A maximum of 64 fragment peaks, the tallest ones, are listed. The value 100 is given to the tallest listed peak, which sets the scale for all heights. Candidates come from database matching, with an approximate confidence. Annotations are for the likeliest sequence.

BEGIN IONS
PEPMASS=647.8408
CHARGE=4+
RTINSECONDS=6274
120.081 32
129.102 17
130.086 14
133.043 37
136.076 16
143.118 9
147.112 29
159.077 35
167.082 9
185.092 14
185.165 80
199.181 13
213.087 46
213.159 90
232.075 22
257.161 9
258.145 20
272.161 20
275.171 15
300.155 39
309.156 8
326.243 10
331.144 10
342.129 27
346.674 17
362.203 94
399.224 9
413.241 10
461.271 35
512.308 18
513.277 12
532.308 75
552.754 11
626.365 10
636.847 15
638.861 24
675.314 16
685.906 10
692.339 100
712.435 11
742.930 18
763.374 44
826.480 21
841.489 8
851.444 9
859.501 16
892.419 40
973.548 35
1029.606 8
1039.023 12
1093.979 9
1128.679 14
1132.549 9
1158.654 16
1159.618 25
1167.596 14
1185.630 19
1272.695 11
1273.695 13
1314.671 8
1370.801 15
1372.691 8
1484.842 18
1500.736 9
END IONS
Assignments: 147.112 is y1 +K | 275.171 is y2 +Q | 362.203 is y3 +S | 461.271 is y4 +V | 532.308 is y5 +A | 692.339 is y6 +C[Carbamidomethyl] | 346.674 is y6^2+ | 763.374 is y7 +A | 892.419 is y8 +E | 552.754 is y10^2+ +PD | 1039.023 is y18^2+ | 213.159 is b2 +VL | 326.243 is b3 +I | 512.308 is b4 +E[Carbamidomethyl] | 1128.679 is b9 | 1370.801 is b11 +LE | 685.906 is b11^2+ | 1484.842 is b12 +N | 742.930 is b12^2+ | 129.102 is y1-H2O | 130.086 is y1-NH3 | 257.161 is y2-H2O | 258.145 is y2-NH3 | 675.314 is y6-NH3 | 841.489 is b7-H2O | 185.165 is a2 | 185.092 is int PD-CO | 213.087 is int PD | 232.075 is int AC[Carbamidomethyl] | 272.161 is int IE[Carbamidomethyl]-CO | 300.155 is int IE[Carbamidomethyl] | 331.144 is int C[Carbamidomethyl]AV | 342.129 is int PDE | 413.241 is int LIE[Carbamidomethyl] | 513.277 is int RLEN | 120.081 is Imm-F | 133.043 is Imm-C(cam)
First choice: VLIE[Carbamidomethyl]FSLLRLENPDEAC[Carbamidomethyl]AVSQK
Confidence in the match: fairly confident, 90%
Elemental formula: C113H186N30O37S; Calculated monoisotopic mass: 2587.3316 Da; Matched intensity: 74%; Bond coverage: 14 of 21; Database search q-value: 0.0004

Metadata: The digest was prepared with trypsin. These are HCD spectra acquired on Orbitrap Exploris 480.